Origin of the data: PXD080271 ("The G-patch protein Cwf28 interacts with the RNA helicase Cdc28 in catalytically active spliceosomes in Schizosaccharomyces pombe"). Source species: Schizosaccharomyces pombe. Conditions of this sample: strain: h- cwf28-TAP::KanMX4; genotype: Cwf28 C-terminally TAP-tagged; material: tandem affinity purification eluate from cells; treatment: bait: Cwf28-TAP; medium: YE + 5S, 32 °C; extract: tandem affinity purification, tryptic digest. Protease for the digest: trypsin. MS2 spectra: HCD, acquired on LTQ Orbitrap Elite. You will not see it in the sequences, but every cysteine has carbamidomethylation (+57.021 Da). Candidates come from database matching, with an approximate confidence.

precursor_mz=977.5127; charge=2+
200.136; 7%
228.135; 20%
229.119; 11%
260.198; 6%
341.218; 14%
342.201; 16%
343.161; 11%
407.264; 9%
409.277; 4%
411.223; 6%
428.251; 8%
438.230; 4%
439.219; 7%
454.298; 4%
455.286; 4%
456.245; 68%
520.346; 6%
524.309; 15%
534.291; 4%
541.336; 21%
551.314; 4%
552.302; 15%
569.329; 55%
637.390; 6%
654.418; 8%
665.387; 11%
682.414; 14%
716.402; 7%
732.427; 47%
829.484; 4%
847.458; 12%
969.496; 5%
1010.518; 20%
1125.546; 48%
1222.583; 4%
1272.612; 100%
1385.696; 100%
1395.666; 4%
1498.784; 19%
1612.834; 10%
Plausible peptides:
1) LDLNILFDYDPDLFLK - 0.99
Elemental formula: C94H140N18O27; Error: -1.4 ppm; Intensity explained: 91%; Bond coverage: 12 of 15; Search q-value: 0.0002; Protein: Elongator complex protein 1 (elp1, O59704); Protein positions: 700-715; Species: Schizosaccharomyces pombe; Order not shown by the fragments: L1-D2, P11-D12, L15-K16
Annotated peaks: 228.135 int(LN); 229.119 b2; 260.198 y2; 341.218 int(LNI); 342.201 b3; 343.161 int(DLN); 407.264 y3; 428.251 a4; 438.230 b4-18; 439.219 b4-17; 456.245 b4; 520.346 y4; 541.336 a5; 551.314 b5-18; 552.302 b5-17; 569.329 b5; 654.418 a6; 665.387 b6-17; 682.414 b6; 732.427 y6; 829.484 b7; 847.458 y7; 1010.518 y8; 1125.546 y9; 1222.583 b10; 1272.612 y10; 1385.696 y11; 1498.784 y12; 1612.834 y13